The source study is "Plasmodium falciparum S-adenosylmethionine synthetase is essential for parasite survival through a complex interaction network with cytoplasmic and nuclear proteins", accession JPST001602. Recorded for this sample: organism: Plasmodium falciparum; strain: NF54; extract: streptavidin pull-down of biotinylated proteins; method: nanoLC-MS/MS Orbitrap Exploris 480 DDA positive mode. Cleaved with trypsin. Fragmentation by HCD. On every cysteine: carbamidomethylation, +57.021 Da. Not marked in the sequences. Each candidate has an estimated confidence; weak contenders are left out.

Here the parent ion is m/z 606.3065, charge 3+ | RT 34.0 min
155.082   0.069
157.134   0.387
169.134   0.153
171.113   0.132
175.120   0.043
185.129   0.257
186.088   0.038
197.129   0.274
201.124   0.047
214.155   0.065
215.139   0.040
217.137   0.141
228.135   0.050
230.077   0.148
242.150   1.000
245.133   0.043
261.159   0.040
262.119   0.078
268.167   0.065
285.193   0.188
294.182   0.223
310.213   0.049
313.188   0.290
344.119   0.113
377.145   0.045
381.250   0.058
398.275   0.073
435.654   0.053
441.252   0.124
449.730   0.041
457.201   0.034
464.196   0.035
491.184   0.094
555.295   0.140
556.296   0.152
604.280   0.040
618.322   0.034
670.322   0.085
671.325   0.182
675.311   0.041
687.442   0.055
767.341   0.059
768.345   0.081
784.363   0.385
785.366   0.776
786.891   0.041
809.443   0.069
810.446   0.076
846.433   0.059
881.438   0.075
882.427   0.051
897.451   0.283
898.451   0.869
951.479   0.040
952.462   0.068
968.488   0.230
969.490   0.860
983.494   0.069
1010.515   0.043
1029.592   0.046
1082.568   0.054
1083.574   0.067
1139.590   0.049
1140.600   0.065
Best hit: IMFNAASVHDILENSR - 90%
Modifications: none
Molecular formula: C78H125N23O25S
Calculated mass: 1815.8938 Da
Explained intensity: 6%
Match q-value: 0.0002
Marked peaks: y1 (175.120); a2 (217.137); b2 (245.133); y5 (618.322); y14(2+) (786.891); y7 (846.433); y8 (983.494); y9 (1082.568); y9 iso1 (1083.574)
Probably mixed in: AGLALNDNFFK (2+, m/z 605.32): b3 (242.150); y2 (294.182); b4 (313.188); y3 (441.252); y4 (555.295); y5 (670.322); y6 (784.363); y7 (897.451); y8 (968.488)